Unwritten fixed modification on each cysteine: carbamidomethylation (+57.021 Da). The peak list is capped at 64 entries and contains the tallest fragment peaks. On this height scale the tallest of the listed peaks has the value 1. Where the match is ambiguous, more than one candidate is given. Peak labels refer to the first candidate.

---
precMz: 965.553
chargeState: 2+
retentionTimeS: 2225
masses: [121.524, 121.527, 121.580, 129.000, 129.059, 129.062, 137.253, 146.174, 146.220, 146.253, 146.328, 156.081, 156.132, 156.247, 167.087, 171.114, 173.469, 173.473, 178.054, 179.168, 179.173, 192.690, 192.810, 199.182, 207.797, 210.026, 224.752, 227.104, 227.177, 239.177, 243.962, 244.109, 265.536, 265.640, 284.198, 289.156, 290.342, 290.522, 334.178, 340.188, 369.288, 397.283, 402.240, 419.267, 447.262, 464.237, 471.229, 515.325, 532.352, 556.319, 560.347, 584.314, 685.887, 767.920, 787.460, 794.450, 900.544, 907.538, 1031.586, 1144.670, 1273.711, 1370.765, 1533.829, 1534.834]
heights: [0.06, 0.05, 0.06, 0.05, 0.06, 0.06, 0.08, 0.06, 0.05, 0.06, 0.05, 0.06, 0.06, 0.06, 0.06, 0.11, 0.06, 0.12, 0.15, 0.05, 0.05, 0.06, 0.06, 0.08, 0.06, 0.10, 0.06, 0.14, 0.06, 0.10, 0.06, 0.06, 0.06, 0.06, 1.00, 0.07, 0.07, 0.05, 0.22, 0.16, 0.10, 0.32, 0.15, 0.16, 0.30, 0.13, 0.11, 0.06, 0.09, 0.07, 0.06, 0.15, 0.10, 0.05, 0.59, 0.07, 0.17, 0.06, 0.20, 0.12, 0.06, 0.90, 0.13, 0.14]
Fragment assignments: y4 = 464.237, y7 +PLI = 787.460, y8 +L = 900.544, y9 +M = 1031.586, y10 +I = 1144.670, y11 +E = 1273.711, y12 +P = 1370.765, y12^2 = 685.887, y13 +Y = 1533.829, b2 +GI = 171.114, b3 +I = 284.198, b4 +I = 397.283, b5 +Y = 560.347, a4 = 369.288, a5 = 532.352, internal-II-CO = 199.182, internal-PE = 227.104, internal-II = 227.177, internal-PEI = 340.188, internal-PEIM = 471.229, internal-PEIML = 584.314, y13 isotope = 1534.834
Match: GIIIYPEIMLPLISTEK (prob. 99%)
Modified residues: none
Cleavages seen: 10 of 16
Protein: Pyruvate, phosphate dikinase (ppsA, Q1Q177)
Position in protein: 738-754
Species: Kuenenia stuttgartiensis
Neutral mass: 1929.091 Da

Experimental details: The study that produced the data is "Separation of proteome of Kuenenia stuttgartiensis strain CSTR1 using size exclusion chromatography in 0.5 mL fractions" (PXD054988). Organism(s): Candidatus Kuenenia stuttgartensis. Proteins were proteolysed with trypsin. How were the spectra acquired? On Orbitrap Fusion, using HCD.